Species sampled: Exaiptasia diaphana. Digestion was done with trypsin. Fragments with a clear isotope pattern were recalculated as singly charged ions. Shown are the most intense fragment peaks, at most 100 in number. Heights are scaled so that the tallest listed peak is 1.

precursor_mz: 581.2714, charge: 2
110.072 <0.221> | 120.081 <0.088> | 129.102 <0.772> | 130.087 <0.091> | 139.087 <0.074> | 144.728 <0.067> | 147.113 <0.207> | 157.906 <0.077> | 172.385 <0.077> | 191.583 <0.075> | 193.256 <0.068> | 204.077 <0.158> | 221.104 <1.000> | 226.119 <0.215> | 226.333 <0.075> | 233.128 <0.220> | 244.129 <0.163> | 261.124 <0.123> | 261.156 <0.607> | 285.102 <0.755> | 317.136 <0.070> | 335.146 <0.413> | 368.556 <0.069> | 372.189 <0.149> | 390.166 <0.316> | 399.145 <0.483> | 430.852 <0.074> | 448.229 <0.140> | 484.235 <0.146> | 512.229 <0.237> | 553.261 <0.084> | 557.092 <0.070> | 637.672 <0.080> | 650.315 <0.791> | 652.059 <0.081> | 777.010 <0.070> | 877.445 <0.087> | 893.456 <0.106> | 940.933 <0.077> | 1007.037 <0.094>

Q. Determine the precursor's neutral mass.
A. 1160.528 Da, i.e. (m/z − 1.00728) × 2.

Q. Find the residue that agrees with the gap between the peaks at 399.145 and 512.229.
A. The gap equals 113.084 and corresponds to leucine or isoleucine (L/I), which has a residue mass of 113.084.

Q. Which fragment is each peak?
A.
y1 +K: 147.113
y2 +N: 261.156
y4 +YE: 553.261
y5 +P: 650.315
y7 +NI: 877.445
b2 +M(ox)H: 285.102
b3 +N: 399.145
b4 +I: 512.229
y1-H2O: 129.102
y1-NH3: 130.087
y2-NH3: 244.129
y3-H2O: 372.189
b2-CH4SO: 221.104
b3-CH4SO: 335.146
b4-CH4SO: 448.229
a4: 484.235
internal PY-CO: 233.128
internal PY: 261.124
internal PYE: 390.166
immonium H: 110.072

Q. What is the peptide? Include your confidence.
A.
1) M(ox)HNIPYENK: near certain

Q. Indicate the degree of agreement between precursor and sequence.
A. Computed m/z 581.2715, giving -0.2 ppm error.

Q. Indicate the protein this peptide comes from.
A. Failed axon connections protein (A0A913XQ18), residues 90 to 98.

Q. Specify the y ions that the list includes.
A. y1, y2, y4, y5 and y7.